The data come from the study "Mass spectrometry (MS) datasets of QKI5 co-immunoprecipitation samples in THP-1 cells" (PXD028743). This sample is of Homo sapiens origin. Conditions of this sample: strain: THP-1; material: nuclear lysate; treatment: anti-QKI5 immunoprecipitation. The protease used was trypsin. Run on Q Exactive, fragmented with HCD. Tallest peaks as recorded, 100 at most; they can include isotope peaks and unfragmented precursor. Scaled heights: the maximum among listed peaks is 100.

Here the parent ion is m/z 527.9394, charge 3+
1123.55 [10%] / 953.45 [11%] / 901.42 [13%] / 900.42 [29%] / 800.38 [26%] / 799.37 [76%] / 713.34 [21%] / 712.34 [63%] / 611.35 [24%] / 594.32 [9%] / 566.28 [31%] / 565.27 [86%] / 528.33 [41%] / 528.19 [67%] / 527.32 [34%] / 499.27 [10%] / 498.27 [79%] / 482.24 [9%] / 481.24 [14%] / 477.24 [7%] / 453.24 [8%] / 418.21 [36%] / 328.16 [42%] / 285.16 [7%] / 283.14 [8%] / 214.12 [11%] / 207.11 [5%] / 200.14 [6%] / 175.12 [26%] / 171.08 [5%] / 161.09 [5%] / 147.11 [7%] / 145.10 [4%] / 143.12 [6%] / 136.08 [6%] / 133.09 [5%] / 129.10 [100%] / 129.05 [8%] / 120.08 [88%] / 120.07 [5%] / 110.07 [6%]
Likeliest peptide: (+57.02)-VGNLGLATSFFNER
Confidence: 75%
Neutral mass: 1580.796 Da
Assigned peaks:
- a1, 129.10
- imm. F, 120.08
- y4, 565.27
- b5, 498.27
- y6, 799.37
- y5, 712.34
- b3, 328.16
- y3, 418.21
- y4 13C, 566.28
- y7, 900.42
- y6 13C, 800.38
- y1, 175.12
- b6, 611.35
- y5 13C, 713.34
- b5-NH3, 481.24
- y7 13C, 901.42
- y8-H2O, 953.45
- b2, 214.12
- y10-H2O, 1123.55
- b5 13C, 499.27
- b6-NH3, 594.32
- b5-NH3 13C, 482.24
- y4^2, 283.14
- internal GNL, 285.16